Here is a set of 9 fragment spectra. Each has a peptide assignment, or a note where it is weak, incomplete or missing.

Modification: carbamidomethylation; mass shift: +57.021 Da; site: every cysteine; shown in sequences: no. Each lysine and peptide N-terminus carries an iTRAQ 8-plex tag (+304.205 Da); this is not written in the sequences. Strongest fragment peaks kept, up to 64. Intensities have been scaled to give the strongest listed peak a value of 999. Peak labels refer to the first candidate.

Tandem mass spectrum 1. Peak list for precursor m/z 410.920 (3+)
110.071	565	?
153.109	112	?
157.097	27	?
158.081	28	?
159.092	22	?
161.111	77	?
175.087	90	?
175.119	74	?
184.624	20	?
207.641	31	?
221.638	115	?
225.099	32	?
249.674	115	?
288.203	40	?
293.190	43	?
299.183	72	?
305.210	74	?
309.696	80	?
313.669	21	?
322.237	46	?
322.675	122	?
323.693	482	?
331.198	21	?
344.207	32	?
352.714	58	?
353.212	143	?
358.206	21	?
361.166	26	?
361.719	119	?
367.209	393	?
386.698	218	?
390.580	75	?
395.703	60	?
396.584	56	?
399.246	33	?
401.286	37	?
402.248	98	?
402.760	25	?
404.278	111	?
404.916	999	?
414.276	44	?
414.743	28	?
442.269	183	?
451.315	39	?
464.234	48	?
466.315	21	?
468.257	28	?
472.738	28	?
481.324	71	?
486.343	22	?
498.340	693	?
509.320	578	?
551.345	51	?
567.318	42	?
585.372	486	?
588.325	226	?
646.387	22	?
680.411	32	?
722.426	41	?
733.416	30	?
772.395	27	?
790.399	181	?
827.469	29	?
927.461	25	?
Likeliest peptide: not identified

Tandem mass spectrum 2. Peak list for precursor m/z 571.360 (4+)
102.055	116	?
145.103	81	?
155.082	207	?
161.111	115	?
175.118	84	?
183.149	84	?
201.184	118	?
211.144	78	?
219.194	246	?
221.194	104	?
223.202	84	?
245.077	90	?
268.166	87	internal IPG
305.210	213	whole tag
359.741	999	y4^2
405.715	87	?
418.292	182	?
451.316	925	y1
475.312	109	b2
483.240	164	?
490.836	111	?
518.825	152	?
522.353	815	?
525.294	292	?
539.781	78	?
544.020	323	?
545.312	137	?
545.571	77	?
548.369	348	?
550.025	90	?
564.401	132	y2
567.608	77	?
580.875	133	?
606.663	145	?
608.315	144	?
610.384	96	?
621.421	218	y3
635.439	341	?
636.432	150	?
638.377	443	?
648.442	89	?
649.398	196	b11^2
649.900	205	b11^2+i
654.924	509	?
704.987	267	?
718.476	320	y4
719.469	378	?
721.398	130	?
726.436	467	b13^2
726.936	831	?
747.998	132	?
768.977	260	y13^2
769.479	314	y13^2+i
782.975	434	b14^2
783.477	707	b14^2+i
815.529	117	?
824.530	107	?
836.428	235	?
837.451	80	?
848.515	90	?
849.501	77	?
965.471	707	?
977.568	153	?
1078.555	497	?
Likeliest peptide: AVVATGGRPAIPGIPGLK, probability 0.90

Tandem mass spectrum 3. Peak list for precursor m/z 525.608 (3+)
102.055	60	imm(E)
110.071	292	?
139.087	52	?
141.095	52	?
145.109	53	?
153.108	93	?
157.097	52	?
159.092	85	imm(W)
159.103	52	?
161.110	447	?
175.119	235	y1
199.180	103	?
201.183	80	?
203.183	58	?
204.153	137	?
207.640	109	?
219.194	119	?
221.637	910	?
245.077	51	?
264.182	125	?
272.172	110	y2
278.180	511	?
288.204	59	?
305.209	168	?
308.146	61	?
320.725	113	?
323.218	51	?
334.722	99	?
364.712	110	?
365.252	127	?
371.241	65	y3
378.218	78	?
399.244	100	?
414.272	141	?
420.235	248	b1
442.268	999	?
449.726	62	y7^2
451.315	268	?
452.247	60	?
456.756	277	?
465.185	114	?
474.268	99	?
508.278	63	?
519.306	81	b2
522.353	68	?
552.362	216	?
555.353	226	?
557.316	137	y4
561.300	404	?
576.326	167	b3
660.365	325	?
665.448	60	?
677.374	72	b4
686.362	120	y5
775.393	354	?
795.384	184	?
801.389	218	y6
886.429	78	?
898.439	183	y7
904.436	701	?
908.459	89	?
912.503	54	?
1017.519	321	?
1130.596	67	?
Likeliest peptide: DVGTPDEWVPR, probability 0.99

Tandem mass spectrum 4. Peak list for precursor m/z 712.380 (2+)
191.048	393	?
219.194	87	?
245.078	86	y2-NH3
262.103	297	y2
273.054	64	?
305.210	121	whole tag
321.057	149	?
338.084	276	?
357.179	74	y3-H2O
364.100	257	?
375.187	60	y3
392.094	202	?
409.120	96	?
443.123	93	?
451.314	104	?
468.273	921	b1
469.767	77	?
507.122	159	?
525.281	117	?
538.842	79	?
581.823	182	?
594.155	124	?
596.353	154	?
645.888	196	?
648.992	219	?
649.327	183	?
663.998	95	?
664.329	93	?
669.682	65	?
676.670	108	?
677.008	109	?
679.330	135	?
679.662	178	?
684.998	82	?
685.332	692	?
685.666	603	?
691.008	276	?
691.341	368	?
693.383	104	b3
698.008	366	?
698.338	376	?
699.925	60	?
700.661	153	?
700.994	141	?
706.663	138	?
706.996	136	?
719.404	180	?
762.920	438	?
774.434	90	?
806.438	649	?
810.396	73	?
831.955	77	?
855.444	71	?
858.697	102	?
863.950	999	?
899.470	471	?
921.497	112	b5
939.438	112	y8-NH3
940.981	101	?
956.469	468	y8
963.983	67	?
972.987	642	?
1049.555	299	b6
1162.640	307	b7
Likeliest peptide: YPQIDQLNE, probability 0.55

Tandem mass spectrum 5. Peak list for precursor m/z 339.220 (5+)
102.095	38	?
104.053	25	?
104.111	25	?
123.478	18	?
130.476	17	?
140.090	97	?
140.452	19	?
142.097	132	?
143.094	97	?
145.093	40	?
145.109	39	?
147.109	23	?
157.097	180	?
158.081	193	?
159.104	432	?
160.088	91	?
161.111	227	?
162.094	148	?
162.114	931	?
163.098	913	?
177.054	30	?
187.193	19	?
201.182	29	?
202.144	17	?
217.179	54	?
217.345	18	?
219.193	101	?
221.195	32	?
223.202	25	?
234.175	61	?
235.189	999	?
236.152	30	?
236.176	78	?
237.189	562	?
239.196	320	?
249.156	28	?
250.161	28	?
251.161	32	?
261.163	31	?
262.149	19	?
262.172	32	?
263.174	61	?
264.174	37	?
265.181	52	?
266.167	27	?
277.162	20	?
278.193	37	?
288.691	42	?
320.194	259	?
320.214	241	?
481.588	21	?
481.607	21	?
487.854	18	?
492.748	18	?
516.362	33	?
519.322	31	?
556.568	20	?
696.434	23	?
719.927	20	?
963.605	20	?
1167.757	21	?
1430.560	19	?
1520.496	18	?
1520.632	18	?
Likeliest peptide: unidentified

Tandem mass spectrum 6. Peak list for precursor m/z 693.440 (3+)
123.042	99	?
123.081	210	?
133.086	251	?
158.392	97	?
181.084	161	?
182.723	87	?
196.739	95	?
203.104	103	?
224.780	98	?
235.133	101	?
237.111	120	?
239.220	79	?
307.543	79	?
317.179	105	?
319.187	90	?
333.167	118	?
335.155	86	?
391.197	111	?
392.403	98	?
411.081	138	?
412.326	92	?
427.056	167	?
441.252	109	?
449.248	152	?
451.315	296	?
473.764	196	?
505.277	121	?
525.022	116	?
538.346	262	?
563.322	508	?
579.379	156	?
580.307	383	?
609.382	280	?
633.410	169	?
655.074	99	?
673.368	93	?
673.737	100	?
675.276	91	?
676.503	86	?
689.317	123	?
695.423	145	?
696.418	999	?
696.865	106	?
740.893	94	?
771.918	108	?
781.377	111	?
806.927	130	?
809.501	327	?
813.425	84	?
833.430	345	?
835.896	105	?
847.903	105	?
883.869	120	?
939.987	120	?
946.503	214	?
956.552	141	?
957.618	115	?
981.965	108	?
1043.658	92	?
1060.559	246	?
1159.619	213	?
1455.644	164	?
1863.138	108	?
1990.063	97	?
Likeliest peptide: no confident match

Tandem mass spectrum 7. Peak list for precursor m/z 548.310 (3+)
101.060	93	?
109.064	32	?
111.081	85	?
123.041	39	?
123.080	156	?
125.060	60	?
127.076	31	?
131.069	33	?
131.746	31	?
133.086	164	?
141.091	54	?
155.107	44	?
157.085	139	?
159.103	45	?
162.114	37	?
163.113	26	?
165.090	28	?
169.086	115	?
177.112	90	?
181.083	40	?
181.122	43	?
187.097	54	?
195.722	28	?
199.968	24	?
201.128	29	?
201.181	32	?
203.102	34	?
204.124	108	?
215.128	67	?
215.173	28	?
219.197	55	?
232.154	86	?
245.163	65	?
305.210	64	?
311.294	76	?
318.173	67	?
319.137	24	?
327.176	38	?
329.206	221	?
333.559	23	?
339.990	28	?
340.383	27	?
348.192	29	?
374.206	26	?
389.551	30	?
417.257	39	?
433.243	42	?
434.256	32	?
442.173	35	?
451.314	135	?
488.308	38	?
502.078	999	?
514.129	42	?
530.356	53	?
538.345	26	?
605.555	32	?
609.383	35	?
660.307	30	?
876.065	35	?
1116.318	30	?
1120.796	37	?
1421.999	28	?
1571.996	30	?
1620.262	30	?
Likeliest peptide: not identified

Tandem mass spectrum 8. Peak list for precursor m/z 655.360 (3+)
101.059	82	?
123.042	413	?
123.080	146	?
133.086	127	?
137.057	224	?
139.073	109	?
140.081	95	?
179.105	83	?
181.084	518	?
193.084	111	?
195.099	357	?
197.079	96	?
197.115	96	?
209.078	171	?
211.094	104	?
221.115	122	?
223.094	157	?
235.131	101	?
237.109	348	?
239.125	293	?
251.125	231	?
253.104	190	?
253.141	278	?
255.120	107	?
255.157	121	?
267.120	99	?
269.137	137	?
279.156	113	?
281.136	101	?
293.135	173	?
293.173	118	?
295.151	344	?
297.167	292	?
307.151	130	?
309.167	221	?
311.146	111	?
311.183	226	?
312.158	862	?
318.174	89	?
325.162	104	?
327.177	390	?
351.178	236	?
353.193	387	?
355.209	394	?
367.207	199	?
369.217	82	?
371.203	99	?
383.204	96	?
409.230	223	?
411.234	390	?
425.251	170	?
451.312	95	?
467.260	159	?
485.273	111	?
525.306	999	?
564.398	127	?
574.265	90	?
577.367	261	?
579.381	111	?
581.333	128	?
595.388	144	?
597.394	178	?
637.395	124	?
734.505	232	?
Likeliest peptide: unassigned

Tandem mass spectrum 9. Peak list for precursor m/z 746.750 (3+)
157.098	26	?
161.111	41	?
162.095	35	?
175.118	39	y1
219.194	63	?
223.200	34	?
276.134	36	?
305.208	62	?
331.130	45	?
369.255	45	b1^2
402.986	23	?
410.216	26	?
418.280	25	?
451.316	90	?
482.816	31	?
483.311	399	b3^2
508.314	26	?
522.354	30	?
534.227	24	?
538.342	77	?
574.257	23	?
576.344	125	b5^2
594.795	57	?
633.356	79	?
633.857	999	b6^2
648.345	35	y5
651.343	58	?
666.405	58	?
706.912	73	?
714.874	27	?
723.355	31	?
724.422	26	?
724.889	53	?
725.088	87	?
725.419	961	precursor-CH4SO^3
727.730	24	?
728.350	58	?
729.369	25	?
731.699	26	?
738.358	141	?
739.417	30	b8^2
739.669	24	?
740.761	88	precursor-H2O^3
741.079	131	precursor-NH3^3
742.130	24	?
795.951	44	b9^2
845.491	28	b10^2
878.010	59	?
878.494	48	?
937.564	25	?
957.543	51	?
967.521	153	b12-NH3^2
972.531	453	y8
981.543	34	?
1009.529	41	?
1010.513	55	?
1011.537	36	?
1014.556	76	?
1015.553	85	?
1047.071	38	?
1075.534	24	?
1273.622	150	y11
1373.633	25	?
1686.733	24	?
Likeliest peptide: KLDGEDPNIVNM(ox)LR, probability 0.90

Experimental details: Organism(s): Phaeodactylum tricornutum. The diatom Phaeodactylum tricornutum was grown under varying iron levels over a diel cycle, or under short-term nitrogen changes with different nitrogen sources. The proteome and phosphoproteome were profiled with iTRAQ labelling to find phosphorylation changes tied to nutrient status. Digestion protease: trypsin. MS used: LTQ Orbitrap Velos.